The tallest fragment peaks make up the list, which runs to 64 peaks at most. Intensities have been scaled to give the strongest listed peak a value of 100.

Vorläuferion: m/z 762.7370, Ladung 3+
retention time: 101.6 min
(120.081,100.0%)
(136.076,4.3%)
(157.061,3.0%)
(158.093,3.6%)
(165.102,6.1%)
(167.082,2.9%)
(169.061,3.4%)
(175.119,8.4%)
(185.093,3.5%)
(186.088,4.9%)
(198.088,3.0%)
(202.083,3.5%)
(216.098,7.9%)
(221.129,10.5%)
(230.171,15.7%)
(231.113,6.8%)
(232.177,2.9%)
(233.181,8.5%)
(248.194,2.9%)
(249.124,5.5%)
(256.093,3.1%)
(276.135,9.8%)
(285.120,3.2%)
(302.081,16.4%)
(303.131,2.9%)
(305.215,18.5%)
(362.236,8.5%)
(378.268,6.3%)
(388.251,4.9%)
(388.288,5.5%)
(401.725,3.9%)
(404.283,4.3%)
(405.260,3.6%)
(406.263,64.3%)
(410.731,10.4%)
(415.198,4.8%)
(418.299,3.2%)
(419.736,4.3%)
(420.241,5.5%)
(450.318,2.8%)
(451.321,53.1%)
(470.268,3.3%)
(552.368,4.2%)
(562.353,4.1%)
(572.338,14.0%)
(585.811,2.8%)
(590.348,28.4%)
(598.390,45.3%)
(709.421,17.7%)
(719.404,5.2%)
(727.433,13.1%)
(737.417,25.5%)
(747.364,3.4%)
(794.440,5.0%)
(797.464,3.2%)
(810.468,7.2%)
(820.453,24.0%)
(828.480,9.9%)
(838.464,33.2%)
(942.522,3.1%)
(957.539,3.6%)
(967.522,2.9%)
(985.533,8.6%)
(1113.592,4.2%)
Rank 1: (tmtpro)-TPSFTFQGSSNTEFK(tmtpro)
How sure: 99%
Modifications: a TMTpro tag on the N-terminus and a TMTpro tag on K15
Molecular formula: C91[13C]14H158N20[15N]4O32
Explained intensity: 78%
Bond coverage: 11 of 14
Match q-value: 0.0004
Organism: Rattus norvegicus
Measured neutral mass: 2285.189 Da
Peak labels:
ion	m/z
y1 +K(tmtpro)	451.321
y2 +F	598.390
y3 +E	727.433
y4 +T	828.480
y5 +N	942.522
b1 +(tmtpro)-T	406.263
b3 +PS	590.348
b4 +F	737.417
b5 +T	838.464
b6 +F	985.533
b7 +Q	1113.592
y3-18	709.421
y4-18	810.468
b3-18	572.338
b4-18	719.404
b5-18	820.453
b6-18	967.522
a1	378.268
a3	562.353
a6	957.539
internal QG-28	158.093
internal PS-18	167.082
internal PS	185.093
internal QG	186.088
internal NT-18	198.088
internal SN	202.083
internal NT	216.098
internal FT-28	221.129
internal FT-18	231.113
internal FT	249.124
internal FQ	276.135
internal SNT-18	285.120
internal SNT	303.131
imm F	120.081
whole tag	305.215

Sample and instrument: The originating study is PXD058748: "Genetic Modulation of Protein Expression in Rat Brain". Material from Rattus norvegicus was analysed. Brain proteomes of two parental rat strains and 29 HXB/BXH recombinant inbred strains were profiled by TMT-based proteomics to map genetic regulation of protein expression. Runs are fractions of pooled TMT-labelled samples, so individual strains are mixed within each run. Experimental condition: material: whole brain. The proteins were cleaved with trypsin. Fragmentation: HCD; instrument: Orbitrap Fusion.